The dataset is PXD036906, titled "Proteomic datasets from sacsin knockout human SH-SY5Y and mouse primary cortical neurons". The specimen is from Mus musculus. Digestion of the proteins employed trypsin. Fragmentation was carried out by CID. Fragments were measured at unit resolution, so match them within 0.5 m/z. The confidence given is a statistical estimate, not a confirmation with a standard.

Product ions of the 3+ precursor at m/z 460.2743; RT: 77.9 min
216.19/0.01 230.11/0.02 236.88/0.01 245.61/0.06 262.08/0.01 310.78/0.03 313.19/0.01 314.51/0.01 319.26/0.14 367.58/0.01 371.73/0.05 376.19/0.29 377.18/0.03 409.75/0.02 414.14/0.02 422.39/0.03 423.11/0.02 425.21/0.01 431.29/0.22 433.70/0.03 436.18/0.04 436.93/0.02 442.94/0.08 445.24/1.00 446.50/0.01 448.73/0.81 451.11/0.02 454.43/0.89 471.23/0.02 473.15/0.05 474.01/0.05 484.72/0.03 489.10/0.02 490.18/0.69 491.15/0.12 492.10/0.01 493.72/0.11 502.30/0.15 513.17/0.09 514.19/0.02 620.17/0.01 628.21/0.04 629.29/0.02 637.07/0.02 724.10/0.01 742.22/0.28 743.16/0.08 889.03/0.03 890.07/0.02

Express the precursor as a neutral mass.
M = (m/z − 1.00728) × 3 = 1377.801 Da.

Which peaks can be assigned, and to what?
  245.61 y2++
  319.26 y3++
  371.73 b5++
  376.19 y1 or y4++
  414.14 b2
  433.70 y5++
  436.18 b6-H2O++
  445.24 b6++
  454.43 prec-H2O+++
  473.15 y2-NH3
  490.18 y2
  491.15 y2 13C
  493.72 b7-NH3++ or b7-H2O++
  502.30 b7++
  513.17 b3
  514.19 b3 13C
  628.21 b4
  629.29 b4 13C
  742.22 b5
  743.16 b5 13C

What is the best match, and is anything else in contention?
(+229.16)-ALVDNFNK(+229.16)
ID confidence: firm

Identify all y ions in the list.
y2, y3 and y5.

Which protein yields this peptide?
Protein disulfide isomerase Creld1 (Creld1, Q91XD7), residues 51 to 58.

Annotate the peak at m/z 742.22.
That's b5 at m/z 742.22, in other words the first 5 residues (ALVDN), charge 1+.